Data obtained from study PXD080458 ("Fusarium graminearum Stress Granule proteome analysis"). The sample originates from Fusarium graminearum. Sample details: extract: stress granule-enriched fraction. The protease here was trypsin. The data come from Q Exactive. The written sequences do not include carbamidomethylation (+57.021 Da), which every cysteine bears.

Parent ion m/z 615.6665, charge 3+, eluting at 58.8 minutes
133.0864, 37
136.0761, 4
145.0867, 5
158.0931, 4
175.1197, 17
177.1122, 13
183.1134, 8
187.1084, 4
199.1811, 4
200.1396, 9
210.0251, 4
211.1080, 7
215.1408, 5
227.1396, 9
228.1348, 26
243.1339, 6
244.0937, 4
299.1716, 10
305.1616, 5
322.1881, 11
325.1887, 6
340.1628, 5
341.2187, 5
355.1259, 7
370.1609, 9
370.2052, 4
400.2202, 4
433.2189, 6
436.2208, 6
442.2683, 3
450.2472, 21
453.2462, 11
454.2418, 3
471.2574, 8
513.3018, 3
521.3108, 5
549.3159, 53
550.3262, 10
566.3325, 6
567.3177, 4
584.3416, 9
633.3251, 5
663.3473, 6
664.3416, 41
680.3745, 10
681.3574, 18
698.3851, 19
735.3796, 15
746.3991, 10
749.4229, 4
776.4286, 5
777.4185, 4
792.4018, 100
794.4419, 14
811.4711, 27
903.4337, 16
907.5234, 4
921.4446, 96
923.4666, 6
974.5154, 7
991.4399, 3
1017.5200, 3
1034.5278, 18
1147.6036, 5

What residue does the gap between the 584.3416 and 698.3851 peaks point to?
Gap of 114.0435 observed, consistent with residue mass 114.0429 for asparagine (N).

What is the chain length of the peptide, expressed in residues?
Peptide length = 17 residues.

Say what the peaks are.
m/z 175.1197: y1
m/z 322.1881: y2
m/z 450.2472: y3
m/z 549.3159: y4
m/z 664.3416: y5
m/z 735.3796: y6
m/z 792.4018: y7
m/z 921.4446: y8
m/z 1034.5278: y9
m/z 1147.6036: y10
m/z 228.1348: b2
m/z 299.1716: b3
m/z 370.2052: b4
m/z 471.2574: b5
m/z 584.3416: b6
m/z 698.3851: b7
m/z 811.4711: b8
m/z 158.0931: y1-NH3
m/z 305.1616: y2-NH3
m/z 433.2189: y3-NH3
m/z 903.4337: y8-H2O
m/z 211.1080: b2-NH3
m/z 453.2462: b5-H2O
m/z 566.3325: b6-H2O
m/z 567.3177: b6-NH3
m/z 680.3745: b7-H2O
m/z 681.3574: b7-NH3
m/z 794.4419: b8-NH3
m/z 907.5234: b9-NH3
m/z 200.1396: a2
m/z 215.1408: int TL
m/z 243.1339: int LE
m/z 244.0937: int GAD
m/z 341.2187: int LNL
m/z 400.2202: int ATLN
m/z 442.2683: int TLNL

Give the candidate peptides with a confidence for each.
  LNAATLNLLEGADVQFR [99%]

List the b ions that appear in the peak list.
b2, b3, b4, b5, b6, b7 and b8.